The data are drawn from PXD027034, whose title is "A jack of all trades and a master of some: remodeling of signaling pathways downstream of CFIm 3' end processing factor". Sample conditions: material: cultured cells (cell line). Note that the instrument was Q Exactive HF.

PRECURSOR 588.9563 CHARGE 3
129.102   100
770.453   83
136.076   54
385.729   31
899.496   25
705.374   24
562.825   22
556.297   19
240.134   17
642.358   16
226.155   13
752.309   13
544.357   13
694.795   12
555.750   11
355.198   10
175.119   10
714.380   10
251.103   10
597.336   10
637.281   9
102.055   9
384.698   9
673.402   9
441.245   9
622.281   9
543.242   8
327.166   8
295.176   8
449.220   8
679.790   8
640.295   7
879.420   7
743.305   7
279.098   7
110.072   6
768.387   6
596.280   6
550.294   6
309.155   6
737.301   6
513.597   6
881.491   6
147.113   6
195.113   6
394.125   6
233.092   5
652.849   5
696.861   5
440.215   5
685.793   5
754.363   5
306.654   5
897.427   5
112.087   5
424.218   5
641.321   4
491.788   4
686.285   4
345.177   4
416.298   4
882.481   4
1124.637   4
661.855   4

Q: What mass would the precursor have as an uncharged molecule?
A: 1763.847 Da; that is (m/z − 1.00728) times 3.

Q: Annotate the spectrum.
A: {"147.113": "y_1 +K", "416.298": "y_3 +LR", "544.357": "y_4 +Q", "673.402": "y_5 +E", "770.453": "y_6 +P", "385.729": "y_6^2", "899.496": "y_7 +E", "1124.637": "y_9 +PK", "562.825": "y_9^2", "754.363": "y_12^2 +SES[Phospho]", "345.177": "b_3 +[Acetyl]-SKS", "129.102": "y_1-H2O", "881.491": "y_7-H2O", "441.245": "y_7-H2O^2", "597.336": "y_10-H3PO4^2", "661.855": "y_11-H3PO4^2", "705.374": "y_12-H3PO4^2", "240.134": "b_2-H2O", "327.166": "b_3-H2O", "543.242": "b_5-H3PO4", "640.295": "b_6-H3PO4", "768.387": "b_7-H3PO4", "384.698": "b_7-H3PO4^2", "897.427": "b_8-H3PO4", "449.220": "b_8-H3PO4^2", "102.055": "a_1", "556.297": "prec-H3PO4^3", "226.155": "int(PK)", "355.198": "int(PKE)", "112.087": "immonium R-NH3", "882.481": "y_7-H2O iso1"}

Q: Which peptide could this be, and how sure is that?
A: [Acetyl]-SKSES[Phospho]PKEPEQLRK
Estimated probability: 0.99

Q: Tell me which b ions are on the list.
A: b3.

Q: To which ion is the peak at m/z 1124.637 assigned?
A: The signal at m/z 1124.637 corresponds to y_9, namely the last 9 residues (PKEPEQLRK), charge 1+.

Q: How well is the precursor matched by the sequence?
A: Calculation gives m/z 588.9558, hence an error of +0.9 ppm.

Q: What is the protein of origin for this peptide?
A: Heterogeneous nuclear ribonucleoprotein A1 (HNRNPA1, P09651), residues 2 to 15; the same sequence is also encoded elsewhere (other genes: 1).